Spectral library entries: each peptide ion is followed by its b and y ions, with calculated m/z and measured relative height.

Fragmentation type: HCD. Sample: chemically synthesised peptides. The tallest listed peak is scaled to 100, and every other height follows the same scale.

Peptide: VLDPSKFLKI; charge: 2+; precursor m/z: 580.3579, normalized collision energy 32
132.102, 8 (y1)
213.160, 52 (b2)
260.197, 23 (y2)
328.187, 35 (b3)
368.242, 2 (y6++)
373.281, 3 (y3)
416.768, 61 (y7++)
474.282, 28 (y8++)
520.349, 10 (y4)
530.824, 14 (y9++)
640.366, 3 (b6)
648.444, 8 (y5)
735.476, 10 (y6)
787.435, 8 (b7)
832.529, 100 (y7)
900.519, 12 (b8)
947.556, 62 (y8)
1028.614, 2 (b9)
1060.640, 11 (y9)

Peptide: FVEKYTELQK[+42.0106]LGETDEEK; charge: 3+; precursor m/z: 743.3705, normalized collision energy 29
147.113, 13 (y1)
247.144, 12 (b2)
276.155, 9 (y2)
376.187, 3 (b3)
405.198, 7 (y3)
520.225, 6 (y4)
545.767, 2 (y9++)
621.273, 18 (y5)
654.845, 15 (b10++)
667.345, 7 (b5)
750.315, 8 (y6)
768.393, 6 (b6)
807.337, 100 (y7)
897.435, 11 (b7)
920.421, 49 (y8)
991.484, 3 (y16++)
1010.519, 13 (b8)
1090.526, 20 (y9)
1138.578, 14 (b9)
1308.683, 2 (b10)

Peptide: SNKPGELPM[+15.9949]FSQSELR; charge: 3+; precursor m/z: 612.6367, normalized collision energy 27
175.119, 4 (y1)
202.082, 6 (b2)
288.203, 9 (y2)
307.151, 2 (b6++)
316.672, 1 (y5++)
330.177, 5 (b3)
360.188, 2 (y6++)
363.693, 2 (b7++)
412.219, 10 (b8++)
417.246, 4 (y3)
433.722, 4 (y7++)
485.737, 9 (b9++)
504.278, 18 (y4)
507.240, 2 (y8++)
555.766, 100 (y9++)
559.271, 2 (b10++)
602.787, 3 (b11++)
612.308, 21 (y10++)
632.336, 23 (y5)
719.368, 36 (y6)
726.378, 42 (b7)
753.867, 26 (y13++)
817.914, 8 (y14++)
866.437, 41 (y7)
874.935, 1 (y15++)
970.466, 7 (b9)
1013.472, 8 (y8)
1110.525, 10 (y9)
1117.535, 1 (b10)

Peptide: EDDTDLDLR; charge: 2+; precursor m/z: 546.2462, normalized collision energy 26
175.119, 19 (y1)
245.077, 21 (b2)
288.203, 74 (y2)
360.104, 4 (b3)
366.698, 5 (y6++)
403.230, 74 (y3)
461.151, 3 (b4)
516.314, 58 (y4)
576.178, 3 (b5)
631.341, 100 (y5)
732.389, 38 (y6)
847.416, 43 (y7)
962.443, 11 (y8)

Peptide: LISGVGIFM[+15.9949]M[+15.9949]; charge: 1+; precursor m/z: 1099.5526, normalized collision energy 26
313.089, 33 (y2)
371.229, 2 (b4)
460.157, 100 (y3)
470.297, 5 (b5)
527.319, 29 (b6)
573.241, 13 (y4)
630.263, 56 (y5)
640.403, 27 (b7)
729.331, 13 (y6)
786.352, 30 (y7)
787.471, 19 (b8)
873.384, 53 (y8)
934.507, 15 (b9)
986.469, 2 (y9)

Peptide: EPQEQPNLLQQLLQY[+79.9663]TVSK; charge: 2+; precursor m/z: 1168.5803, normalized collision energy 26
147.113, 3 (y1)
227.103, 1 (b2)
234.145, 29 (y2)
333.213, 17 (y3)
355.161, 9 (b3)
434.261, 37 (y4)
484.204, 15 (b4)
612.262, 57 (b5)
677.291, 47 (y5)
805.349, 50 (y6)
862.953, 70 (y14++)
918.433, 100 (y7)
926.982, 17 (y15++)
936.442, 9 (b8)
991.503, 7 (y16++)
1031.517, 47 (y8)
1049.526, 11 (b9)
1055.533, 9 (y17++)
1104.059, 9 (y18++)
1159.576, 45 (y9)
1177.585, 6 (b10)
1287.634, 26 (y10)
1305.643, 2 (b11)
1400.719, 48 (y11)
1418.727, 3 (b12)
1513.803, 14 (y12)
1531.812, 3 (b13)
1627.845, 8 (y13)
1659.870, 3 (b14)
1724.898, 83 (y14)

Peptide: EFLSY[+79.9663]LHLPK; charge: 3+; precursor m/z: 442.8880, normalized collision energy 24
147.113, 2 (y1)
244.166, 16 (y2)
304.200, 3 (y5++)
357.250, 6 (y3)
425.715, 14 (y6++)
469.231, 100 (y7++)
494.309, 2 (y4)
525.773, 62 (y8++)
599.307, 1 (y9++)
607.393, 7 (y5)
850.422, 5 (y6)
937.454, 8 (y7)

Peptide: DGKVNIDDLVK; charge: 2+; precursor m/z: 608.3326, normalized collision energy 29
147.113, 50 (y1)
173.056, 2 (b2)
246.181, 22 (y2)
301.151, 33 (b3)
359.265, 22 (y3)
400.219, 59 (b4)
429.204, 6 (b8++)
474.292, 23 (y4)
485.746, 2 (b9++)
514.262, 9 (b5)
522.308, 35 (y9++)
550.819, 68 (y10++)
589.319, 25 (y5)
627.346, 12 (b6)
702.403, 20 (y6)
742.373, 12 (b7)
816.446, 100 (y7)
857.400, 25 (b8)
915.515, 98 (y8)
970.484, 19 (b9)
1043.609, 1 (y9)
1069.552, 9 (b10)

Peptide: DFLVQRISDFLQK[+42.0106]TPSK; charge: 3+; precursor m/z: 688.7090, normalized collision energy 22
263.103, 46 (b2)
331.198, 8 (y3)
376.187, 36 (b3)
422.250, 7 (y7++)
432.245, 23 (y4)
495.785, 7 (y8++)
537.783, 8 (b9++)
553.298, 7 (y9++)
602.351, 26 (y5)
611.317, 31 (b10++)
667.859, 29 (b11++)
730.409, 58 (y6)
731.407, 21 (y12++)
795.436, 61 (y13++)
816.941, 22 (b13++)
844.970, 100 (y14++)
867.465, 7 (b14++)
901.512, 84 (y15++)
959.531, 19 (b8)
1074.558, 7 (b9)
1105.589, 7 (y9)
1221.626, 23 (b10)
1334.710, 8 (b11)